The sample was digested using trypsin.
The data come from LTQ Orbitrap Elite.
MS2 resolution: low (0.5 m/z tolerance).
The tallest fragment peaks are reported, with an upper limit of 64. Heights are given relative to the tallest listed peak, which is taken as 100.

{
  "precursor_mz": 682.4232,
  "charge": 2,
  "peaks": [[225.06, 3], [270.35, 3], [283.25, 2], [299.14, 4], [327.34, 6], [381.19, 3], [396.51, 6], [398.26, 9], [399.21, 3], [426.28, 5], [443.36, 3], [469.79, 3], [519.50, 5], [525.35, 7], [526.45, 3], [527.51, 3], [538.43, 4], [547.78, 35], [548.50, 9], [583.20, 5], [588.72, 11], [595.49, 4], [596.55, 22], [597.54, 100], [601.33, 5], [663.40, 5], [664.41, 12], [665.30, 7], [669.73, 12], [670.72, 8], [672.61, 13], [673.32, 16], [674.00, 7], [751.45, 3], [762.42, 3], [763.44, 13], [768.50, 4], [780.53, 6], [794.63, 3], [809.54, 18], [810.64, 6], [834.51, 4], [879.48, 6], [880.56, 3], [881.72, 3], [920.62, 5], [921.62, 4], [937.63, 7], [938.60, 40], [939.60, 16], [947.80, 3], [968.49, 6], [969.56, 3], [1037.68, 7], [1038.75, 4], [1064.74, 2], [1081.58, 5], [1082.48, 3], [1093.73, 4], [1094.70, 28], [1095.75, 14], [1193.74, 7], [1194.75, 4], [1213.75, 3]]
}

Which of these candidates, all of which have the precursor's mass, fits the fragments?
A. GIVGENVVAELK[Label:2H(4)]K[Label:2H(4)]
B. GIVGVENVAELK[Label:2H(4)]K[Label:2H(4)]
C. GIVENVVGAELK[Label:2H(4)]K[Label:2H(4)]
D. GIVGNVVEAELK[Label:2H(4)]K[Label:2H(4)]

B fits best. Compare the matched b and y ions: 19 for A, 21 for B, 16 for C and 16 for D.

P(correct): 0.99
Peak labels: 270.35 [b3]; 283.25 [y2]; 299.14 [a4]; 327.34 [b4]; 398.26 [a5]; 426.28 [b5]; 469.79 [y8 2+]; 519.50 [y9 2+]; 525.35 [y4]; 526.45 [y4 13C]; 547.78 [y10 2+]; 596.55 [y5]; 597.54 [y11 2+]; 673.32 [precursor-H2O 2+]; 751.45 [b8-NH3]; 768.50 [b8]; 809.54 [y7]; 810.64 [y7 13C]; 920.62 [y8-H2O]; 938.60 [y8]; 939.60 [y8 13C]; 968.49 [b10]; 969.56 [b10 13C]; 1037.68 [y9]; 1038.75 [y9 13C]; 1081.58 [b11]; 1082.48 [b11 13C]; 1094.70 [y10]; 1095.75 [y10 13C]; 1193.74 [y11]; 1194.75 [y11 13C]; 1213.75 [b12]